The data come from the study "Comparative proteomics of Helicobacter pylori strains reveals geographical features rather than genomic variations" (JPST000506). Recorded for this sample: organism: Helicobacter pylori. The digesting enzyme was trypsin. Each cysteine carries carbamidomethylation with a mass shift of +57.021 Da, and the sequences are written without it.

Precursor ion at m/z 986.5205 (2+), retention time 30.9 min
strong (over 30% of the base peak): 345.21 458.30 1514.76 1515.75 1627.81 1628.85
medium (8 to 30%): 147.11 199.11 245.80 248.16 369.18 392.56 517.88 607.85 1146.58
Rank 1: FTRPSVGVAACPVGDLPTK
Certainty: 0.90
Could also be: none in contention
Calculated mass: 1971.0248 Da
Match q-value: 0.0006
Protein's organism: Helicobacter pylori
Observed mass: 1971.026 Da
Assigned peaks: 147.11 [y_1], 248.16 [y_2], 345.21 [y_3], 458.30 [y_4], 1146.58 [b_11], 1514.76 [b_15], 1627.81 [b_16], 199.11 [int PT], 369.18 [int PVGD], 1515.75 [b_15+i]